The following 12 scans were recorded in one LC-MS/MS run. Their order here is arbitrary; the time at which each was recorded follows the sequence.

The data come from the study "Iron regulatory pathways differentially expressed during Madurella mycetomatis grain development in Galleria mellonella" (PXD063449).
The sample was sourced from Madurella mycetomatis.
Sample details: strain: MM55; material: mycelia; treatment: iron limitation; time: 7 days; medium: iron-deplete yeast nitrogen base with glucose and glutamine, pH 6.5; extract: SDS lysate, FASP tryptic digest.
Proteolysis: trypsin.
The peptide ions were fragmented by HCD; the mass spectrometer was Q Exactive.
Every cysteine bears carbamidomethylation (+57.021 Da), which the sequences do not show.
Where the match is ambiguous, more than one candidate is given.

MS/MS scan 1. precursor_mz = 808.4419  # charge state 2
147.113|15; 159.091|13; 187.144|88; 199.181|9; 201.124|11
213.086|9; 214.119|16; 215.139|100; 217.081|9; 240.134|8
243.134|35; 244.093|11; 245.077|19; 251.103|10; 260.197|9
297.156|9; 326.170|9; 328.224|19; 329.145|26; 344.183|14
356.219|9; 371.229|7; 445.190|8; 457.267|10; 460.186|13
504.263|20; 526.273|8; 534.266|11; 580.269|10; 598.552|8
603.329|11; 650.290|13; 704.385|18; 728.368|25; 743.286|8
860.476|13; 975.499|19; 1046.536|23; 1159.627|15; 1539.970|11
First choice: TLIEIADGVTVDEIK
Probability correct: 0.99
Annotated peaks: 215.139 is b2+, 187.144 is a2+, 243.134 is internal IE, 1046.536 is y10+, 504.263 is y4+, 245.077 is internal DE, 975.499 is y9+, 328.224 is b3+, 704.385 is y6+, 1159.627 is y11+, 147.113 is y1+, 860.476 is y8+, 201.124 is internal VT, 603.329 is y5+, 244.093 is internal ADG, 457.267 is b4+, 356.219 is internal LIE, 217.081 is internal DE-CO, 260.197 is y2+, 445.190 is internal TVDE, 371.229 is y3-H2O+
RT (min): 66.6

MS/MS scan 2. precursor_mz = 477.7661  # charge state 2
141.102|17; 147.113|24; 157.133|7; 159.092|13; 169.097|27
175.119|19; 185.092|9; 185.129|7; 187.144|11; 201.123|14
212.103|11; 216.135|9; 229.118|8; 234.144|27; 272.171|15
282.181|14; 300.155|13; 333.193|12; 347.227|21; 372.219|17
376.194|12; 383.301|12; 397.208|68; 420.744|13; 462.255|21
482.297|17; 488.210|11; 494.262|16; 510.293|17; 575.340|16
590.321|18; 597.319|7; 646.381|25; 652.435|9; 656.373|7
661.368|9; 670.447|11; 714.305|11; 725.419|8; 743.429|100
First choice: GGPPALDLSK
Probability correct: 0.99
Annotated peaks: 743.429 is y7+, 397.208 is internal PALD, 234.144 is y2+, 169.097 is internal PA, 646.381 is y6+, 147.113 is y1+, 347.227 is y3+, 462.255 is y4+, 510.293 is internal PALDL, 372.219 is y7++, 141.102 is internal PA-CO, 575.340 is y5+, 494.262 is internal PPALD, 201.123 is internal LS, 282.181 is internal PAL, 420.744 is y8++, 300.155 is internal ALD, 212.103 is b3+, 216.135 is y2-H2O+, 229.118 is internal LD, 725.419 is y7-H2O+, 185.129 is internal AL, 157.133 is internal AL-CO
RT (min): 30.2

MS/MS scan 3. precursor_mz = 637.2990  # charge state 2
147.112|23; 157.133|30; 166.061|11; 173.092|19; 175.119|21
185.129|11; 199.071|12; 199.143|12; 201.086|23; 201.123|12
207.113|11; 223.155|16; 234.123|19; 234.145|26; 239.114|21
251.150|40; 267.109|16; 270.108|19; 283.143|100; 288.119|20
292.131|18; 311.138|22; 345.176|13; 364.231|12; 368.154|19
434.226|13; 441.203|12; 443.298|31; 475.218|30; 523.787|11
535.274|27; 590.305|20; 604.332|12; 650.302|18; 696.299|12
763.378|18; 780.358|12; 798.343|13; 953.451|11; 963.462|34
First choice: FYAEIDTAESK
Probability correct: 0.99
Annotated peaks: 283.143 is a2+, 963.462 is y9+, 535.274 is y5+, 234.145 is y2+, 147.112 is y1+, 311.138 is b2+, 288.119 is internal DTA, 270.108 is internal DTA-H2O, 650.302 is y6+, 763.378 is y7+, 434.226 is y4+, 345.176 is y3-H2O+
RT (min): 31.8

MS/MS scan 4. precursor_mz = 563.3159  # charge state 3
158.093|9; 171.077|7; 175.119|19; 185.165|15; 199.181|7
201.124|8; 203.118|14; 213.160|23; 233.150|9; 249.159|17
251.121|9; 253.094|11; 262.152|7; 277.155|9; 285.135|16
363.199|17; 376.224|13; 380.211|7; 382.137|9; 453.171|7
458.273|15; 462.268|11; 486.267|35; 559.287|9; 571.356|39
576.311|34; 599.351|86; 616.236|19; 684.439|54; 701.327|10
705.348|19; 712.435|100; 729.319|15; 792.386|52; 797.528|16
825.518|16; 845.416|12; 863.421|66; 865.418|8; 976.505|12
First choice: RESIILIASENVTSR
Probability correct: 0.99
Annotated peaks: 712.435 is b6+, 599.351 is b5+, 863.421 is y8+, 684.439 is a6+, 792.386 is y7+, 571.356 is a5+, 486.267 is b4+, 576.311 is y5+, 175.119 is y1+, 705.348 is y6+, 363.199 is y3+, 825.518 is b7+, 797.528 is a7+, 458.273 is a4+, 845.416 is y8-H2O+, 976.505 is y9+, 462.268 is y4+, 158.093 is y1-NH3+, 559.287 is y5-NH3+, 201.124 is internal SI, 262.152 is y2+
RT (min): 42.8

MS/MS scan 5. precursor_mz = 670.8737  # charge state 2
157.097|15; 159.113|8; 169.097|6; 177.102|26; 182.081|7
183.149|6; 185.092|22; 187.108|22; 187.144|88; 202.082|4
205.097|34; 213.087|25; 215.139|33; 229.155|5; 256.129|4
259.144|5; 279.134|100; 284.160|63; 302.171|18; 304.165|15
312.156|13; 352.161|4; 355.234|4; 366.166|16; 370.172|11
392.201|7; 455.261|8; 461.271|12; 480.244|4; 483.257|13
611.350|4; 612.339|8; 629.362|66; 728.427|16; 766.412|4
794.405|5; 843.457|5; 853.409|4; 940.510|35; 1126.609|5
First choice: TISVPDVPASNLK
Probability correct: 0.99
Annotated peaks: 187.144 is a2+, 629.362 is y6+, 284.160 is b3-H2O+, 940.510 is y9+, 215.139 is b2+, 213.087 is internal PD, 185.092 is internal PD-CO, 187.108 is internal SV, 302.171 is b3+, 728.427 is y7+, 312.156 is internal VPD, 483.257 is internal PASNL, 461.271 is y4+, 370.172 is internal PASN, 159.113 is internal SV-CO, 612.339 is y6-NH3+, 169.097 is internal PA, 1126.609 is y11+, 843.457 is y8+, 256.129 is internal PAS, 202.082 is internal SN, 611.350 is y6-H2O+, 480.244 is internal PDVPA
RT (min): 43.6

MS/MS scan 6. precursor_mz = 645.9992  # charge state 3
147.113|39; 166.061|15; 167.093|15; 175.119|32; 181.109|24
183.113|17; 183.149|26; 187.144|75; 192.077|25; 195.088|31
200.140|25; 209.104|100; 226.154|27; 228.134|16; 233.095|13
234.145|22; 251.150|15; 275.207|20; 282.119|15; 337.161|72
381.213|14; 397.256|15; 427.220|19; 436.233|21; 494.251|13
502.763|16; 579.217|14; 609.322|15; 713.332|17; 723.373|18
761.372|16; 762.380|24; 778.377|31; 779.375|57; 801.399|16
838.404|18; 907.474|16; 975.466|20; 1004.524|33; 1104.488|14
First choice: AHQVPITDVHDNPDHLK
Probability correct: 0.90
Annotated peaks: 209.104 is b2+, 337.161 is b3+, 147.113 is y1+, 181.109 is a2+, 436.233 is b4+, 975.466 is y8+, 427.220 is internal PITD, 723.373 is y6+, 838.404 is y7+, 397.256 is y3+
RT (min): 20.8

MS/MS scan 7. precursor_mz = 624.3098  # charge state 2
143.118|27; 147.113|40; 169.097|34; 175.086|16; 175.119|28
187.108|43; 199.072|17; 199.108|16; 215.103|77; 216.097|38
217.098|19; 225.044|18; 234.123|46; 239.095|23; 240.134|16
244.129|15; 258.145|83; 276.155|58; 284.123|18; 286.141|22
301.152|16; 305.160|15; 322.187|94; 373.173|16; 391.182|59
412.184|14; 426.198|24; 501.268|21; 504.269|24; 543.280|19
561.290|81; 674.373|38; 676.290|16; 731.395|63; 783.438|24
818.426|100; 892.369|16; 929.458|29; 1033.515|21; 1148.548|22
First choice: VDSQSGLGLDEK
Probability correct: 0.99
Annotated peaks: 818.426 is y8+, 258.145 is y2-H2O+, 561.290 is y5+, 215.103 is b2+, 731.395 is y7+, 391.182 is y3+, 276.155 is y2+, 187.108 is a2+, 147.113 is y1+, 674.373 is y6+, 216.097 is internal SQ, 929.458 is y9-NH3+, 504.269 is y4+, 1148.548 is y11+, 286.141 is internal GLD, 1033.515 is y10+, 543.280 is y5-H2O+, 284.123 is b3-H2O+, 373.173 is y3-H2O+, 412.184 is b4-H2O+
RT (min): 25.2

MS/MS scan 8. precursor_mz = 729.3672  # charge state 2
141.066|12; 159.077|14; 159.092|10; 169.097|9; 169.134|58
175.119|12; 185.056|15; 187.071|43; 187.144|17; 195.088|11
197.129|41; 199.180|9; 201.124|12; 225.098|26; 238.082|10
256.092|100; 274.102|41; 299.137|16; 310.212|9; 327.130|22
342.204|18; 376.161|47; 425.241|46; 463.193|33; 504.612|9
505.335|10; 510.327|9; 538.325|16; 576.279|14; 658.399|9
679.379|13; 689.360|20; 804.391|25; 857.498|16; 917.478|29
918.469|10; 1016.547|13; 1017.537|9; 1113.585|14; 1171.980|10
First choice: ADSAPVIDLLSHGY
Probability correct: 0.99
Annotated peaks: 256.092 is b3-H2O+, 169.134 is internal PV-CO, 376.161 is y3+, 425.241 is internal PVID, 187.071 is b2+, 197.129 is internal PV, 274.102 is b3+, 463.193 is y4+, 917.478 is y8+, 225.098 is internal SH, 804.391 is y7+, 327.130 is b4-H2O+, 689.360 is y6+, 342.204 is internal IDL, 538.325 is internal PVIDL, 159.077 is a2+, 1113.585 is y10+, 576.279 is y5+, 1016.547 is y9+, 201.124 is internal LS, 195.088 is internal HG, 310.212 is internal PVI, 169.097 is internal AP
RT (min): 73.6

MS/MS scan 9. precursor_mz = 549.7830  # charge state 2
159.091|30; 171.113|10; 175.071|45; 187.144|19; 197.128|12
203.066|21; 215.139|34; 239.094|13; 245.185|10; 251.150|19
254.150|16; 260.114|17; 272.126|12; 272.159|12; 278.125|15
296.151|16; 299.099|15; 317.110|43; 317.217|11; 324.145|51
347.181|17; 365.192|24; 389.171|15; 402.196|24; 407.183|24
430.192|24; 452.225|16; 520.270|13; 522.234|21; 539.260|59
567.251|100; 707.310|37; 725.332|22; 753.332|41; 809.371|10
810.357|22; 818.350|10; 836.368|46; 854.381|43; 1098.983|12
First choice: DSNIHWTIL
Probability correct: 0.99
Annotated peaks: 567.251 is b5+, 539.260 is a5+, 324.145 is internal HW, 836.368 is b7-H2O+, 175.071 is a2+, 317.110 is b3+, 854.381 is b7+, 753.332 is b6+, 215.139 is internal TI, 159.091 is W immonium, 365.192 is internal NIH, 430.192 is b4+, 402.196 is a4+, 725.332 is a6+, 203.066 is b2+, 187.144 is internal TI-CO, 251.150 is internal IH, 296.151 is internal HW-CO, 452.225 is internal SNIH, 299.099 is b3-H2O+, 197.128 is internal TI-H2O, 245.185 is y2+
RT (min): 69.1

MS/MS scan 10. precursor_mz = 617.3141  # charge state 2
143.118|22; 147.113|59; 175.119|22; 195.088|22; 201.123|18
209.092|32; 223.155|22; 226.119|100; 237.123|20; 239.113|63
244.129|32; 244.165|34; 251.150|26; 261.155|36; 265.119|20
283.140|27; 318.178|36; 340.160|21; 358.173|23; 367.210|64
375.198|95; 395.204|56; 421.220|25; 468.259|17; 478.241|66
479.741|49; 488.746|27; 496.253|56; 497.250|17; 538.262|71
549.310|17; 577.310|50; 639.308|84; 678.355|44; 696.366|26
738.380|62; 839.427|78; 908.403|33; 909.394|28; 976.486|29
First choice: SGLHTVTYGGNK
Probability correct: 0.99
Annotated peaks: 375.198 is y4+, 639.308 is y6+, 839.427 is y8+, 538.262 is y5+, 478.241 is b5-H2O+, 367.210 is a4+, 239.113 is internal HT, 738.380 is y7+, 147.113 is y1+, 395.204 is b4+, 496.253 is b5+, 577.310 is b6-H2O+, 479.741 is y9-H2O++, 678.355 is b7-H2O+, 318.178 is y3+, 261.155 is y2+, 244.129 is y2-NH3+, 976.486 is y9+, 488.746 is y9++, 251.150 is internal LH, 696.366 is b7+, 358.173 is y4-NH3+, 223.155 is internal LH-CO, 237.123 is internal TY-CO, 265.119 is internal TY, 201.123 is internal TV, 468.259 is a5+
RT (min): 19.9

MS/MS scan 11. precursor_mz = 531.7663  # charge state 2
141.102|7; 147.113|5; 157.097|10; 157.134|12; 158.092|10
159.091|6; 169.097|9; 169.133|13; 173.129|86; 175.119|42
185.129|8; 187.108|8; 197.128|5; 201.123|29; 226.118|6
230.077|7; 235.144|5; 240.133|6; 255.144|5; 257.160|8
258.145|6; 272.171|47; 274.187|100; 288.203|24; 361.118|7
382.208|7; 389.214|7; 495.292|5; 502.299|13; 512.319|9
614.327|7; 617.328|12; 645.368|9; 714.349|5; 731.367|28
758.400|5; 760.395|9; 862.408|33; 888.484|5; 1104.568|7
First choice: SLMNDIDVR
Probability correct: 0.99
Annotated peaks: 274.187 is y2+, 173.129 is a2+, 175.119 is y1+, 862.408 is y7+, 201.123 is b2+, 731.367 is y6+, 502.299 is y4+, 617.328 is y5+, 158.092 is y1-NH3+, 257.160 is y2-NH3+, 389.214 is y3+, 361.118 is internal MND, 230.077 is internal ND
RT (min): 40.4

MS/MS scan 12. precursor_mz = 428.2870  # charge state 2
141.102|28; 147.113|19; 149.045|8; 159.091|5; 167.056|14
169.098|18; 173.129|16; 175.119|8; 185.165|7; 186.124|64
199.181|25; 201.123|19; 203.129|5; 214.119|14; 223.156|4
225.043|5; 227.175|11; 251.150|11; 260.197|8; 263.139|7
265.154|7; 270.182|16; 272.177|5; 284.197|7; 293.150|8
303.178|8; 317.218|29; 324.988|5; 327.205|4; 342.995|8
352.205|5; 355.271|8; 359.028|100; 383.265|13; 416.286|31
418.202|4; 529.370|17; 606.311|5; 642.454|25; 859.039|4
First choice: NVLIVGLK
Probability correct: 0.99
Annotated peaks: 186.124 is a2+, 416.286 is y4+, 317.218 is y3+, 642.454 is y6+, 147.113 is y1+, 529.370 is y5+, 270.182 is internal IVG, 214.119 is b2+, 383.265 is internal LIVG, 260.197 is y2+, 327.205 is b3+
RT (min): 43.5